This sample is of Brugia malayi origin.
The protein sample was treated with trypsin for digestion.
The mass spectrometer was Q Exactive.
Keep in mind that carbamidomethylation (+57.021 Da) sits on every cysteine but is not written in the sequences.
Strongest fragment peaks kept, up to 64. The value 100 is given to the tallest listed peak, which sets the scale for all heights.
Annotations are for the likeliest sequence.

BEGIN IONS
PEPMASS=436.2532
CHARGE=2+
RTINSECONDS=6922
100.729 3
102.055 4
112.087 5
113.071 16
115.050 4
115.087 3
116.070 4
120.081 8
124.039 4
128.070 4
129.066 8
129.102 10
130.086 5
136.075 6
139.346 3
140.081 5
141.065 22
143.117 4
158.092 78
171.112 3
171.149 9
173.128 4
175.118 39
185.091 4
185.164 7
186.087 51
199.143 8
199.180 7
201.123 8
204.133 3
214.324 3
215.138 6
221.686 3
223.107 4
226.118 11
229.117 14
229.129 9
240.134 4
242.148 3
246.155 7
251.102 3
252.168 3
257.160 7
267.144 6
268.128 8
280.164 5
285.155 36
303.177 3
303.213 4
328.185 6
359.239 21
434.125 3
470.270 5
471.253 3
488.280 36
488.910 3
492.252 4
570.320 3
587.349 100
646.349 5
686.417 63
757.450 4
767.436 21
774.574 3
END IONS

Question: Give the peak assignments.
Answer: 175.12 -> y1 +R, 246.16 -> y2 +A, 359.24 -> y3 +I, 488.28 -> y4 +E, 587.35 -> y5 +V, 686.42 -> y6 +V, 757.45 -> y7 +A, 186.09 -> b2 +NA, 285.16 -> b3 +V, 229.13 -> y2-17, 470.27 -> y4-18, 471.25 -> y4-17, 570.32 -> y5-17, 267.14 -> b3-18, 268.13 -> b3-17, 158.09 -> a2, 257.16 -> a3, 143.12 -> int. AV-28, 171.11 -> int. AV, 171.15 -> int. VV-28, 199.14 -> int. VV, 201.12 -> int. VE-28, 229.12 -> int. VE, 328.19 -> int. VVE, 102.06 -> immonium E, 112.09 -> immonium R-17

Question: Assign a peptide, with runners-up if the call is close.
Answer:
- NAVVEIAR: 99%

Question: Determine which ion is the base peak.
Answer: m/z 587.349 corresponds to y5, i.e. the last 5 residues (VEIAR), charge 1+.

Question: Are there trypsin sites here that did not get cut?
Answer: Missed cleavages: none.